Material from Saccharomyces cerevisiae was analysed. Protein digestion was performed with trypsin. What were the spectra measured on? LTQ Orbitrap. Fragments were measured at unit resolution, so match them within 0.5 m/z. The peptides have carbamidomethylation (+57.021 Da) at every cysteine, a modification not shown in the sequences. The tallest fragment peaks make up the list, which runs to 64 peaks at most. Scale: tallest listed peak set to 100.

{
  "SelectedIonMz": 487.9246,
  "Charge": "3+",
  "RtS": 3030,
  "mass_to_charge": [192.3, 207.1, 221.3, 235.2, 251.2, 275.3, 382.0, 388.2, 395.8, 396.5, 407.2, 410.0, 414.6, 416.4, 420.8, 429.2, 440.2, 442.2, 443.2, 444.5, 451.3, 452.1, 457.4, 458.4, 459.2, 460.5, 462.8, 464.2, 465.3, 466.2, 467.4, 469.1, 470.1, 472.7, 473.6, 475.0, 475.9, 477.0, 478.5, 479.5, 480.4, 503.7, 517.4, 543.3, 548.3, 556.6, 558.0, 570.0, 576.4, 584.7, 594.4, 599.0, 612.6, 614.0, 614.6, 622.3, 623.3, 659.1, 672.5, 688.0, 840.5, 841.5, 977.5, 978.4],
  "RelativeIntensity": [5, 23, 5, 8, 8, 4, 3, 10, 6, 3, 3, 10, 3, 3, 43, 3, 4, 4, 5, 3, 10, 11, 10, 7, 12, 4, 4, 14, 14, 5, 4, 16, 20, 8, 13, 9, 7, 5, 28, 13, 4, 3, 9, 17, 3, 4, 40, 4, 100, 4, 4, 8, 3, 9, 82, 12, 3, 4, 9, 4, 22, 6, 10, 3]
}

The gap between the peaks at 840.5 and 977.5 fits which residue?
The interval measures 137.0 and matches histidine (H), residue mass 137.1.

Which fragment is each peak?
m/z 429.2: y3
m/z 672.5: y5
m/z 840.5: y7
m/z 420.8: y7(2+)
m/z 977.5: y8
m/z 558.0: y9(2+)
m/z 614.6: y10(2+)
m/z 410.0: y10(3+)
m/z 688.0: y11(2+)
m/z 459.2: y11(3+)
m/z 235.2: b2
m/z 622.3: b5
m/z 395.8: b7(2+)
m/z 517.4: b9(2+)
m/z 599.0: b10(2+)
m/z 207.1: a2
m/z 594.4: a5
m/z 623.3: b5 13C
m/z 841.5: y7 13C
m/z 978.4: y8 13C

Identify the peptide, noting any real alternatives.
SFIHHPANEYLK[Label:13C(6)]
Estimated confidence: confident, 99%

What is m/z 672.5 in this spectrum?
At m/z 672.5 the ion is y5, which denotes the last 5 residues (NEYLK), charge 1+.

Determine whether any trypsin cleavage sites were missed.
No.

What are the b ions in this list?
b2, b5, b7, b9 and b10.

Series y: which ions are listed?
y3, y5, y7, y8, y9, y10 and y11.